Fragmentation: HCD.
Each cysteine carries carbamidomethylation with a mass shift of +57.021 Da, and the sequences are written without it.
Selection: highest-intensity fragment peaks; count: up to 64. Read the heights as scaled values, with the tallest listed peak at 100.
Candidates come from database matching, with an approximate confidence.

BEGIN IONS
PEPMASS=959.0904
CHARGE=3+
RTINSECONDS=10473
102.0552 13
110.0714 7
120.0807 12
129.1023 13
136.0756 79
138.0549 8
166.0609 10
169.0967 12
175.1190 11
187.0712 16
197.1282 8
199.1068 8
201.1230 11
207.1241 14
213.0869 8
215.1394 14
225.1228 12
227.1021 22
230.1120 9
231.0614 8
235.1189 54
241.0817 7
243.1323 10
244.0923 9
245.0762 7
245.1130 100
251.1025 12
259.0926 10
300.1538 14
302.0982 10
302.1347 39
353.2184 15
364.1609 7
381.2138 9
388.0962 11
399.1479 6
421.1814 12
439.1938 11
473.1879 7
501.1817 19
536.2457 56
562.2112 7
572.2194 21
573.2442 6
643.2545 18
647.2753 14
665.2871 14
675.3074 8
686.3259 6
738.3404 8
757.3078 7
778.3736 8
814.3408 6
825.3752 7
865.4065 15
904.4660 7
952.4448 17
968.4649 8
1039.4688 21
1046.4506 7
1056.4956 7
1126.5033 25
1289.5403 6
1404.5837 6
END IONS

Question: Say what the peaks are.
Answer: 302.1347 y3 +PAD, 439.1938 y4 +H, 536.2457 y5 +P, 665.2871 y6 +E, 778.3736 y7 +L, 865.4065 y8 +S, 952.4448 y9 +S, 1039.4688 y10 +S, 1126.5033 y11 +S, 1404.5837 y13 +DY, 243.1323 b2 +EL, 300.1538 b3 +G, 686.3259 b7, 1056.4956 b11, 187.0712 y2-18, 421.1814 y4-18, 647.2753 y6-18, 225.1228 b2-18, 381.2138 b4-18, 102.0552 a1, 215.1394 a2, 169.0967 internal PA, 199.1068 internal PE-28, 201.1230 internal SL, 207.1241 internal PH-28, 227.1021 internal PE, 230.1120 internal TQ, 235.1189 internal PH, 245.0762 internal ED, 251.1025 internal YS, 302.0982 internal GED, 364.1609 internal EPH, 110.0714 imm. H, 136.0756 imm. Y

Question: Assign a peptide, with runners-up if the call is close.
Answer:
* ELGVGETSGPETQGEDYSSSSLEPHPAD	0.99

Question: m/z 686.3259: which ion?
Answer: At m/z 686.3259 the ion is b7, which denotes the first 7 residues (ELGVGET), charge 1+.